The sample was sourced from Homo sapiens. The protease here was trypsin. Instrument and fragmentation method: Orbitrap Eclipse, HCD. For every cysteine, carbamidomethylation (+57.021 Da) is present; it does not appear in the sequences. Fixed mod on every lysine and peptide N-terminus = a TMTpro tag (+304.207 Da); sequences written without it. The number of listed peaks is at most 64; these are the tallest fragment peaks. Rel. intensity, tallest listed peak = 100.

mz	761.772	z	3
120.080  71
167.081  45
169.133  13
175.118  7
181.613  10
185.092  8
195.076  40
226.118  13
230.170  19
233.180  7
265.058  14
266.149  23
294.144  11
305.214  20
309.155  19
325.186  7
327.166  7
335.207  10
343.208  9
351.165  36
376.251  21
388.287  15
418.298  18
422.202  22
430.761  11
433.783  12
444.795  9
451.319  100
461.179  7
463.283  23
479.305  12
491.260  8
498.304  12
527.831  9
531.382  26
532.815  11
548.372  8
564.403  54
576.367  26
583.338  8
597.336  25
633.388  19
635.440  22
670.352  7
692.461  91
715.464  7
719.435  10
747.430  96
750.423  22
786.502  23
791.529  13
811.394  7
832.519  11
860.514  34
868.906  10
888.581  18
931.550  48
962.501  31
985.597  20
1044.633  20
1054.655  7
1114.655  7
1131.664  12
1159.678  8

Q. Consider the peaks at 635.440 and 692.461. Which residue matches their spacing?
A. Spacing 57.021 -> glycine (G), residue mass 57.021.

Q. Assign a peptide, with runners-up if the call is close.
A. ASIGNIALSPS[Phospho]PVGAIK (very strong, 99%)

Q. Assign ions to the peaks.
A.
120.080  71 none
167.081  45 SP-H2O internal
169.133  13 none
175.118  7 none
181.613  10 none
185.092  8 SP internal
195.076  40 none
226.118  13 none
230.170  19 none
233.180  7 none
265.058  14 PS[Phospho] internal
266.149  23 none
294.144  11 none
305.214  20 whole tag
309.155  19 none
325.186  7 PVGA internal
327.166  7 none
335.207  10 none
343.208  9 none
351.165  36 none
376.251  21 b1
388.287  15 none
418.298  18 none
422.202  22 none
430.761  11 none
433.783  12 none
444.795  9 y6++
451.319  100 y1
461.179  7 PS[Phospho]PV internal
463.283  23 b2
479.305  12 y7-H3PO4++
491.260  8 none
498.304  12 none
527.831  9 y8-H3PO4++
531.382  26 none
532.815  11 none
548.372  8 a3
564.403  54 y2
576.367  26 b3
583.338  8 none
597.336  25 none
633.388  19 b4
635.440  22 y3
670.352  7 none
692.461  91 y4
715.464  7 none
719.435  10 a5
747.430  96 b5
750.423  22 none
786.502  23 none
791.529  13 y5
811.394  7 none
832.519  11 a6
860.514  34 b6
868.906  10 none
888.581  18 y6
931.550  48 b7
962.501  31 none
985.597  20 none
1044.633  20 b8
1054.655  7 y8-H3PO4
1114.655  7 none
1131.664  12 b9
1159.678  8 none